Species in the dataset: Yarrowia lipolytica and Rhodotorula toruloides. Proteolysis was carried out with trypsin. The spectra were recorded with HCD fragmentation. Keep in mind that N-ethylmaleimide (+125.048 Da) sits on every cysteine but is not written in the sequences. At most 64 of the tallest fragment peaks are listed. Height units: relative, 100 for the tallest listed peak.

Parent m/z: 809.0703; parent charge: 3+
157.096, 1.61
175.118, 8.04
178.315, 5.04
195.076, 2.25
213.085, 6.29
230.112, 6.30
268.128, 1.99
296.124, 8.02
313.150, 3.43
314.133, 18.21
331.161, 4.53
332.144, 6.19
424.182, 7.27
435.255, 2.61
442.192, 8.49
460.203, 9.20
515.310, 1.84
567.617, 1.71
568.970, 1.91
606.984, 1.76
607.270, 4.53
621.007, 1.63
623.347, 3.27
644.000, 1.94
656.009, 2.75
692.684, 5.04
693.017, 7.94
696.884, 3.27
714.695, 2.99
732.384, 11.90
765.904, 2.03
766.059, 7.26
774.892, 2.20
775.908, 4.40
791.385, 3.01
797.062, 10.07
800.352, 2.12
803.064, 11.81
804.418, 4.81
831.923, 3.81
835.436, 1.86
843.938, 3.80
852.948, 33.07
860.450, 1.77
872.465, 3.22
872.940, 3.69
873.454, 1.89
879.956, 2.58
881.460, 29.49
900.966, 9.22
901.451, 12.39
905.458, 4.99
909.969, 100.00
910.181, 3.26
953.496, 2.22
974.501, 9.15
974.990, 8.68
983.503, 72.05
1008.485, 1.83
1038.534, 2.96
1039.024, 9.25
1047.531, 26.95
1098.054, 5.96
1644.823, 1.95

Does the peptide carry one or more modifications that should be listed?
Yes. Present: acetylation on the N-terminus.

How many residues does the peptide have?
It contains 23 residues.

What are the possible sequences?
[Acetyl]-STTQFGGPGSAFSFAAPTRPSRR
Conf.: 99%

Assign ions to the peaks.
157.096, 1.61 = ?
175.118, 8.04 = y1
178.315, 5.04 = ?
195.076, 2.25 = ?
213.085, 6.29 = b2-H2O
230.112, 6.30 = int TQ
268.128, 1.99 = ?
296.124, 8.02 = ?
313.150, 3.43 = int PGSA
314.133, 18.21 = b3-H2O
331.161, 4.53 = int TTQ
332.144, 6.19 = b3
424.182, 7.27 = ?
435.255, 2.61 = y7²⁺
442.192, 8.49 = b4-H2O
460.203, 9.20 = b4
515.310, 1.84 = ?
567.617, 1.71 = ?
568.970, 1.91 = ?
606.984, 1.76 = ?
607.270, 4.53 = b5
621.007, 1.63 = ?
623.347, 3.27 = y11²⁺
644.000, 1.94 = ?
656.009, 2.75 = ?
692.684, 5.04 = ?
693.017, 7.94 = ?
696.884, 3.27 = y12²⁺
714.695, 2.99 = ?
732.384, 11.90 = ?
765.904, 2.03 = ?
766.059, 7.26 = y22³⁺
774.892, 2.20 = ?
775.908, 4.40 = y14²⁺
791.385, 3.01 = ?
797.062, 10.07 = ?
800.352, 2.12 = b8-H2O
803.064, 11.81 = prec-H2O³⁺
804.418, 4.81 = y15²⁺
831.923, 3.81 = ?
835.436, 1.86 = ?
843.938, 3.80 = y16-H2O²⁺
852.948, 33.07 = y16²⁺
860.450, 1.77 = ?
872.465, 3.22 = ?
872.940, 3.69 = y17-NH3²⁺
873.454, 1.89 = ?
879.956, 2.58 = ?
881.460, 29.49 = y17²⁺
900.966, 9.22 = y18-H2O²⁺
901.451, 12.39 = y18-NH3²⁺
905.458, 4.99 = ?
909.969, 100.00 = y18²⁺
910.181, 3.26 = ?
953.496, 2.22 = ?
974.501, 9.15 = y19-H2O²⁺
974.990, 8.68 = y19-NH3²⁺
983.503, 72.05 = y19²⁺
1008.485, 1.83 = ?
1038.534, 2.96 = y20-H2O²⁺
1039.024, 9.25 = y20-NH3²⁺
1047.531, 26.95 = y20²⁺
1098.054, 5.96 = y21²⁺
1644.823, 1.95 = ?